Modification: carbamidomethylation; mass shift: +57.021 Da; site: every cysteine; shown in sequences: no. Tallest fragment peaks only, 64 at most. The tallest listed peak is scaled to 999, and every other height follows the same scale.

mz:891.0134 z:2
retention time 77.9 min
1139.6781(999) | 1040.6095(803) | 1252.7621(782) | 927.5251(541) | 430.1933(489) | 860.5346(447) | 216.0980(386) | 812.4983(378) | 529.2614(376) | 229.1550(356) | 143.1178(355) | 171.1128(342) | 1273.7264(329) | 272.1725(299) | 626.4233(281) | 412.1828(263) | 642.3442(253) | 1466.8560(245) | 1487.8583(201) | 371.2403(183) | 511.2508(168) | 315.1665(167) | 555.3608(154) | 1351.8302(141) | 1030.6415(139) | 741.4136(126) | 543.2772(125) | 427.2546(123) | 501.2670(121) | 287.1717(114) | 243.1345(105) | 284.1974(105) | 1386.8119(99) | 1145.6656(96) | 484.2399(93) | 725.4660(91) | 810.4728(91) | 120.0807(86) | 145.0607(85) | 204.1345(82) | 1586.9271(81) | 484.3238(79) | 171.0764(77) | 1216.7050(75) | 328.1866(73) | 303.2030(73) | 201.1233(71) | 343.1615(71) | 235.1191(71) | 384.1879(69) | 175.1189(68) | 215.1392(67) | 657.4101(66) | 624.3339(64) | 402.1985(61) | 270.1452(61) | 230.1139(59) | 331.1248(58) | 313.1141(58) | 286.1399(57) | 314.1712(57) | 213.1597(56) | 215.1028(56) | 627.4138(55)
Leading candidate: SGAVDVIVIDSVAALVPR
Chance of being right: 99%
Molecular formula: C79H137N21O25
Calculated monoisotopic mass: 1780.0094 Da
Matched intensity: 72%
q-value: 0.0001
Protein: Protein RecA (recA, A0A857DHV0)
Position in protein: 136-153
Taxon: Dehalobacter restrictus
Fragment assignments:
y1+	175.1189
y2+	272.1725
y3+	371.2403
y4+	484.3238
y5+	555.3608
y7+	725.4660
y8+	812.4983
y9+	927.5251
y10+	1040.6095
y11+	1139.6781
y12+	1252.7621
y13+	1351.8302
y14+	1466.8560
b2+	145.0607
b3+	216.0980
b4+	315.1665
b5+	430.1933
b6+	529.2614
b7+	642.3442
b8+	741.4136
y16-NH3++	810.4728
b5-H2O+	412.1828
b6-H2O+	511.2508
b7-H2O+	624.3339
a4+	287.1717
a5+	402.1985
a6+	501.2670
internal-AV-CO	143.1178
internal-AV	171.1128
internal-VI	213.1597
internal-VD	215.1028
internal-ALV	284.1974
internal-AVD	286.1399
internal-VDV	314.1712
internal-DVI	328.1866
internal-GAVD	343.1615
internal-VDVI	427.2546

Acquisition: The analysed material came from Dehalobacter restrictus. Digestion was done with trypsin. Instrument = Orbitrap Exploris 480; fragmentation = HCD.